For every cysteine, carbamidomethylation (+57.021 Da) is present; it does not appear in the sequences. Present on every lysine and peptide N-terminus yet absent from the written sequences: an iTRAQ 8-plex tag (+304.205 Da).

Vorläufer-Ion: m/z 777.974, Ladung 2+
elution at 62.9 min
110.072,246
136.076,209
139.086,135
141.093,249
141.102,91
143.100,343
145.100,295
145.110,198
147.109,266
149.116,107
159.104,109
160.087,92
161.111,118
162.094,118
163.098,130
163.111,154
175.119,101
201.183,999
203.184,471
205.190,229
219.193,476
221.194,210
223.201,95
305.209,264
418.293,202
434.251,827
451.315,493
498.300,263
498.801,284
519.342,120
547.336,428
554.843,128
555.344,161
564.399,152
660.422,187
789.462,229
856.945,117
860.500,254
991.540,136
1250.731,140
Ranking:
- EIIEAMLK: 0.99
PTMs: only the fixed ones
Elemental formula: C56[13C]14H123N15[15N]2O19S
Bonds covered: 7 of 7
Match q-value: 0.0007
Source protein: Lysosome membrane protein 2 (SCARB2, Q14108)
Observed mass: 1553.933 Da
Residues whose order the peaks leave open: none
Matched peaks: 305.21 -> whole tag, 434.25 -> b1, 451.32 -> y1, 519.34 -> a2, 547.34 -> b2, 564.40 -> y2, 660.42 -> b3, 789.46 -> b4, 860.50 -> b5, 991.54 -> b6

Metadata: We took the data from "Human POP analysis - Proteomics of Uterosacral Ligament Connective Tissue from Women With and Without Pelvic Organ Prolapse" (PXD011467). The material is from Homo sapiens. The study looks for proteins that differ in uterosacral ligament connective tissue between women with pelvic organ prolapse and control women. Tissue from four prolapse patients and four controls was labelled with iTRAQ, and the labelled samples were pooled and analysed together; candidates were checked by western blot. Conditions of this sample: material: uterosacral ligament connective tissue. The peptides result from digestion with trypsin. Acquisition instrument: Q Exactive.